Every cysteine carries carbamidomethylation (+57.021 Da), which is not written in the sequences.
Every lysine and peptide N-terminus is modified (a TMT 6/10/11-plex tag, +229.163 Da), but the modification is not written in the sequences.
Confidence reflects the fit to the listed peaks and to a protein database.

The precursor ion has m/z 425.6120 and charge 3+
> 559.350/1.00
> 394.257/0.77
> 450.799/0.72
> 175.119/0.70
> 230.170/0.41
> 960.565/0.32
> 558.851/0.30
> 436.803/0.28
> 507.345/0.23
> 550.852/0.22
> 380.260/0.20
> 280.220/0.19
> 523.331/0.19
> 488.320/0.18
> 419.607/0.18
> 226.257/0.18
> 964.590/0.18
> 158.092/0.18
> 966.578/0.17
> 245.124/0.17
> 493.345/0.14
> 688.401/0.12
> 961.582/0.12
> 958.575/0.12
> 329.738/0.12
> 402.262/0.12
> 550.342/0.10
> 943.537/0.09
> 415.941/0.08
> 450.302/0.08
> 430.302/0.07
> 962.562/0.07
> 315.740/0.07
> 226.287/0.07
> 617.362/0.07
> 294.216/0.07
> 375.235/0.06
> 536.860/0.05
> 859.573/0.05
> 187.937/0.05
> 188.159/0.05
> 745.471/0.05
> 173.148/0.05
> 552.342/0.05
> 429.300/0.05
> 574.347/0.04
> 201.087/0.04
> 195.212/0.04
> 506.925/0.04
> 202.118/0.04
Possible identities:
1) KAELLSR (prob. 0.99)
Chemical formula: C51[13C]8H105N13[15N]2O15; Calculated mass: 1273.8124 Da; Mass error: +1.4 ppm; Bond coverage: 6 of 6; Source protein: Anaphase-promoting complex subunit 7 (ANAPC7, Q9UJX3); Organism: Homo sapiens; Measured neutral mass: 1273.814 Da
Annotated peaks:
ion	m/z
y(1)-NH3	158.09
y(1)	175.12
internal AE	201.09
intact tag	230.17
y(2)-NH3	245.12
b(1)²⁺	294.22
b(2)²⁺	329.74
y(3)	375.24
b(3)²⁺	394.26
p-H2O³⁺	419.61
b(4)²⁺	450.80
y(4)	488.32
b(5)²⁺	507.35
b(6)²⁺	550.85
y(5)	617.36
y(6)	688.40

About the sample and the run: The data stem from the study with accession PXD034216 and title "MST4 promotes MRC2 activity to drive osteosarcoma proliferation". Sample species: Homo sapiens. Recorded for this sample: strain: SaOS-2; material: osteosarcoma cells; tmt mix: MST4 overexpression and empty vector control, three replicates each. Proteins were subjected to digestion with trypsin. Measured on Orbitrap Fusion (HCD).